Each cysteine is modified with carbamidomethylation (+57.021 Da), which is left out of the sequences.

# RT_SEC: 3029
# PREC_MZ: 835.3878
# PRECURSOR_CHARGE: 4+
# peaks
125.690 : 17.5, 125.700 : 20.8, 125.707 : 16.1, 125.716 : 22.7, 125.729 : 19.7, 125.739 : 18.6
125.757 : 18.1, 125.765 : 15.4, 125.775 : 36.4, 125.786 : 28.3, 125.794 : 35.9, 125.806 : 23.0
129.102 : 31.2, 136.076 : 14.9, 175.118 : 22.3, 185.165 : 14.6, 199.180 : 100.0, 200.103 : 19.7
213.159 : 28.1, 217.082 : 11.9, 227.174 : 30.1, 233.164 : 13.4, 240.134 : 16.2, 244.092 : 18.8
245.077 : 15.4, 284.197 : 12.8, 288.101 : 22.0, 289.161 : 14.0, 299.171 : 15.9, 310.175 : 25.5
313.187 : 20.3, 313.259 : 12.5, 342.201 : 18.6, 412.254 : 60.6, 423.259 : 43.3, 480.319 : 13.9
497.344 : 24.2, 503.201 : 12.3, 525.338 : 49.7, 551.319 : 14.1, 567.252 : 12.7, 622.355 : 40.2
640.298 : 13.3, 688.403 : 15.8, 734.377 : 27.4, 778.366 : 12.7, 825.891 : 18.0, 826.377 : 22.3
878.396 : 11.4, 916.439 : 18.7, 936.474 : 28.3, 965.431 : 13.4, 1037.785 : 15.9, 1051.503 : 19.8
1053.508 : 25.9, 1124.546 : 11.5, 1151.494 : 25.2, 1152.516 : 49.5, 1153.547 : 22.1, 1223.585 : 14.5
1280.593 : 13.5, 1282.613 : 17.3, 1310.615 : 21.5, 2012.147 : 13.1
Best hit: LLDENENLQEKEGGEAEESATDTTSETNKR with an M+1 precursor, probability 90%
Calculated mass: 3336.5077 Da; From protein: Phosphoprotein associated with glycosphingolipid-enriched microdomains 1 (PAG1, Q9NWQ8); Location: 264-293; Precursor neutral mass: 3337.522 Da (M+1 peak); Residues whose order the peaks leave open: E4-E18, A20-T21, S25-K29
Peaks accounted for: 175.118 is y1; 199.180 is a2; 227.174 is b2; 244.092 is int. EGG; 342.201 is b3; 734.377 is y6; 936.474 is y8; 1037.785 is y28+++; 1051.503 is y9; 1223.585 is y11; 1310.615 is y12

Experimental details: Biological source: Homo sapiens. Experimental condition: material: Burkitt lymphoma cells; extract: whole proteome; method: Q Exactive LC-MS/MS. Proteolysis: trypsin. Tandem mass spectra were obtained by HCD.